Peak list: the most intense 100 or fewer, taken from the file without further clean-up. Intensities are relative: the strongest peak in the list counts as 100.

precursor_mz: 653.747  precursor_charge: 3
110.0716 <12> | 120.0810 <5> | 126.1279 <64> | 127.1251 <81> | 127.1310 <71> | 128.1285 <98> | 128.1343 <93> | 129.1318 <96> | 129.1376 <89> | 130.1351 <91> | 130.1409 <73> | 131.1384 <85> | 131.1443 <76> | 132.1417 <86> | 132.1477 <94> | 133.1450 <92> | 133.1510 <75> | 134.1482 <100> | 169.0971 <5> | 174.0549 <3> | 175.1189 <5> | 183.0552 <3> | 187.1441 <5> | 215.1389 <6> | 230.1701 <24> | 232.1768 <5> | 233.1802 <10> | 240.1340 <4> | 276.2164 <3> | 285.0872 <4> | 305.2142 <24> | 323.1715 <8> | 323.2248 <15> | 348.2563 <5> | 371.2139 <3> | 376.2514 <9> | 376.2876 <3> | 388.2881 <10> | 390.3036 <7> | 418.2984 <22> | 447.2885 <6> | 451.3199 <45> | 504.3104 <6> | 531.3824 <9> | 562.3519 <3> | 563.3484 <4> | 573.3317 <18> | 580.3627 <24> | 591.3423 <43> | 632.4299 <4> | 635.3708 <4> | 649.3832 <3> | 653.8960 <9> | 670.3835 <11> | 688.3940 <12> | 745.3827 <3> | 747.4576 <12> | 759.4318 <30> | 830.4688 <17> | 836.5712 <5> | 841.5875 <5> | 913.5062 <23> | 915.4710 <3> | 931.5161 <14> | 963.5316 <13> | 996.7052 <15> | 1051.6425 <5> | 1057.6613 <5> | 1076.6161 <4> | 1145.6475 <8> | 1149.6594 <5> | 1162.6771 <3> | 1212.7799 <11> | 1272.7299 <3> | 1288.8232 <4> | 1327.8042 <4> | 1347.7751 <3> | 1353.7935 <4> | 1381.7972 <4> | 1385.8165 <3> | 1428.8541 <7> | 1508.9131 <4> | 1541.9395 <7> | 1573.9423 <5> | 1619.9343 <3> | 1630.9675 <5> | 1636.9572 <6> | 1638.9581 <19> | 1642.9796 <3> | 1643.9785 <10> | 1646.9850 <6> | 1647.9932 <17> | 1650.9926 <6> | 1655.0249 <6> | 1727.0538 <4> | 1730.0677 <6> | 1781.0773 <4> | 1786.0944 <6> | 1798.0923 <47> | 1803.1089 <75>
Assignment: (tmtpro)-LLTDTDLK(tmtpro)K(tmtpro)
ID confidence: near certain
Modified residues: a TMTpro tag on the N-terminus, a TMTpro tag on K8 and a TMTpro tag on K9
Calculated monoisotopic mass: 1958.2234 Da
Matched intensity: 70%
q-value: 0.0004
Measured neutral mass: 1958.219 Da
Order taken from the database: T5-D6
Identified fragments: [(126.1279, "reporter"), (127.1251, "reporter"), (127.1310, "reporter"), (128.1285, "reporter"), (128.1343, "reporter"), (129.1318, "reporter"), (129.1376, "reporter"), (130.1351, "reporter"), (130.1409, "reporter"), (131.1384, "reporter"), (131.1443, "reporter"), (132.1417, "reporter"), (132.1477, "reporter"), (133.1450, "reporter"), (133.1510, "reporter"), (134.1482, "reporter"), (305.2142, "intact tag"), (390.3036, "a1"), (418.2984, "b1"), (451.3199, "y1"), (531.3824, "b2"), (632.4299, "b3"), (747.4576, "b4"), (963.5316, "b6"), (996.7052, "y3"), (1076.6161, "b7"), (1212.7799, "y5"), (1327.8042, "y6"), (1428.8541, "y7"), (1508.9131, "b8"), (1541.9395, "y8")]

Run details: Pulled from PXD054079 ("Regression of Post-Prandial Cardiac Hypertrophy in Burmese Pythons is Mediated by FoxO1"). Origin (species): Python bivittatus. Recorded for this sample: material: heart ventricle tissue; mixed: pooled feeding timepoints (TMT multiplex). Proteins were cut into peptides with trypsin. The mass spectrometer used for acquisition was Q Exactive HF-X. Note that fragments of known charge are reported as if singly charged.